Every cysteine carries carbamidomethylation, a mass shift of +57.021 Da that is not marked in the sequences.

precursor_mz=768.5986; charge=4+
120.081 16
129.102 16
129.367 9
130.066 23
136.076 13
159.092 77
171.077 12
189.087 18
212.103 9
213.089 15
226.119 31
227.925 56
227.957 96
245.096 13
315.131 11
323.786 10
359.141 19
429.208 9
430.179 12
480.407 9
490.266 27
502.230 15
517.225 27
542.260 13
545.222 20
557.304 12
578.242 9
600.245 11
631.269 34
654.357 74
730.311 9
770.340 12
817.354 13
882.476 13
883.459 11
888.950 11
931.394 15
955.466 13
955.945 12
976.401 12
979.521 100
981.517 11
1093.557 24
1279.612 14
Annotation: y5+ 557.304 | y6+ 654.357 | y8+ 882.476 | y9+ 979.521 | y9++ 490.266 | y10+ 1093.557 | y16++ 955.466 | b2+ 189.087 | b10+ 976.401 | y1-H2O+ 129.102 | b2-H2O+ 171.077 | b4-H2O+ 315.131 | b7-H2O+ 600.245 | internal NP 212.103 | internal PD 213.089 | internal PQ 226.119 | internal PM(+15.99) 245.096 | internal PM(+15.99)N 359.141 | internal PQFE 502.230 | internal PM(+15.99)NW 545.222 | internal PQFEE 631.269 | internal PQFEEW 817.354 | imm F 120.081 | imm W 159.092
Candidate: STSGPGMPM(+15.99)NWPQFEEWNPDLPHTTAK, probability 80%; or STSGPGM(+15.99)PMNWPQFEEWNPDLPHTTAK, probability 10%
The peaks do not settle the modification site.

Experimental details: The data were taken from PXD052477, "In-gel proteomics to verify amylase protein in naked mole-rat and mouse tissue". The study covers Mus musculus and Heterocephalus glaber. Proteolytic enzyme: trypsin. How were the spectra acquired? On Orbitrap Exploris 480, using HCD.